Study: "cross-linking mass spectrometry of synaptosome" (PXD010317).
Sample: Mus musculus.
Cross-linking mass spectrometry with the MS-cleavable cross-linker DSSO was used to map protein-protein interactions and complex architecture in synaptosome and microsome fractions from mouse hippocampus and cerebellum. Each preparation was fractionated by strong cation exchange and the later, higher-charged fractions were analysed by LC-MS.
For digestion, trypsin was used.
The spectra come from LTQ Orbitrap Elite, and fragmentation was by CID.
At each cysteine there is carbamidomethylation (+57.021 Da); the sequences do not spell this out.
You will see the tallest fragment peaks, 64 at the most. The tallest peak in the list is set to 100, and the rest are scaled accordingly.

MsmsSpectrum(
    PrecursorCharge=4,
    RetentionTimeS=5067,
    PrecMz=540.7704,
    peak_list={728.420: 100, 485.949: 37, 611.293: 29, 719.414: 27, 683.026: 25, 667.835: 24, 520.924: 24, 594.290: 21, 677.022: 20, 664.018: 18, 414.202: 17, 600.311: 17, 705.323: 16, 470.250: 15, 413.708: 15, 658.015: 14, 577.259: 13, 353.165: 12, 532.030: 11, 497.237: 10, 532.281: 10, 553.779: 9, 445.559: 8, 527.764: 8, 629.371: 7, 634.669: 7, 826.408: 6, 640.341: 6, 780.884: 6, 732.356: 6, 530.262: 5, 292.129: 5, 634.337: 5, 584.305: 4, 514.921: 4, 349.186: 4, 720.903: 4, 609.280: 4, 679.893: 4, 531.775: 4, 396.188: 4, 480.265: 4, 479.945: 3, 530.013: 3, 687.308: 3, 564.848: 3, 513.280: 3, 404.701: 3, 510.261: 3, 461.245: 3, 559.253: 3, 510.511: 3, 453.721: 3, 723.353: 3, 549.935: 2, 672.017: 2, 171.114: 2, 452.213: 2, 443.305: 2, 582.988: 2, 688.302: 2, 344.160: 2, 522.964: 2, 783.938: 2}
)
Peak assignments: 453.721 -> y8^2 | 497.237 -> y9^2 | 553.779 -> y10^2 | 611.293 -> y11^2 | 667.835 -> y12^2 | 445.559 -> y12^3 | 732.356 -> y13^2 | 780.884 -> y14^2 | 520.924 -> y14^3 | 549.935 -> y15^3 | 171.114 -> b2 | 513.280 -> b5 | 600.311 -> b6 | 349.186 -> b7^2 | 826.408 -> b8 | 413.708 -> b8^2 | 470.250 -> b9^2 | 527.764 -> b10^2 | 584.305 -> b11^2 | 723.353 -> y13-H2O^2 | 404.701 -> b8-H2O^2 | 461.245 -> b9-H2O^2
Interpretation: GLRGESPELDLSYSHSDLGK
Reliability: good, 90%
Chemical formula: C92H146N26O34 | Monoisotopic mass: 2159.0495 Da | Intensity explained: 32% | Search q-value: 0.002 | From protein: Myelin-associated glycoprotein (Mag, P20917) | Protein's organism: Mus musculus | Observed mass: 2159.052 Da | Termini: one end was not made by the enzyme